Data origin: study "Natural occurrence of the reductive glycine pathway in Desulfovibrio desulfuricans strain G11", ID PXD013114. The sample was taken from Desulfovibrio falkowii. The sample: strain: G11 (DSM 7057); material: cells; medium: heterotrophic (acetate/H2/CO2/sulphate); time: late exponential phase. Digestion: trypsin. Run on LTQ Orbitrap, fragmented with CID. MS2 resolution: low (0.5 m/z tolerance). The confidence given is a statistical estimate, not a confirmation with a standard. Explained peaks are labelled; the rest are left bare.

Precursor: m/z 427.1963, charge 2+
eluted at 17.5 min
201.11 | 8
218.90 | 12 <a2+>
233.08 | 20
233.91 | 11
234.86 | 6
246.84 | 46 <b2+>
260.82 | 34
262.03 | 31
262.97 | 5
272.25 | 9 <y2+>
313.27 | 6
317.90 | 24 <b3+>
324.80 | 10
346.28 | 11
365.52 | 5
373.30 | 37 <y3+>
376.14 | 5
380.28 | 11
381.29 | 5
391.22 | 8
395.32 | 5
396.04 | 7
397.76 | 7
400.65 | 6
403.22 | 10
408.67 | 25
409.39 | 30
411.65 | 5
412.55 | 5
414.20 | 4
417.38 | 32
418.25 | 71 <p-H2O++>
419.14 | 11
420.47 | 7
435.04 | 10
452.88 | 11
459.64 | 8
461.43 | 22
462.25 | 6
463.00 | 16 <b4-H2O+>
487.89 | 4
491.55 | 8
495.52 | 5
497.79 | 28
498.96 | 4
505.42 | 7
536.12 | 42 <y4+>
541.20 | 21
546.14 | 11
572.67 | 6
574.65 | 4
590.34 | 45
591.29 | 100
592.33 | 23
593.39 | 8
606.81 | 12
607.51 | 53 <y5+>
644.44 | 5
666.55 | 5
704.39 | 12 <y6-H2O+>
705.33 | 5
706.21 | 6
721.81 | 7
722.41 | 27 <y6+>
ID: MDAYTPR (almost certain, 99%)
Formula: C36H56N10O12S
Calculated monoisotopic mass: 852.3800 Da
Precursor error: -2.3 ppm
Matched intensity: 33%
Bond coverage: 5 of 6
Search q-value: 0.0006
From protein: Fe-S-containing hydro-lyase (Defa_08070, A0ABQ0E6H7)
Position in protein: 87-93
Species: Desulfovibrio falkowii
Precursor neutral mass: 852.378 Da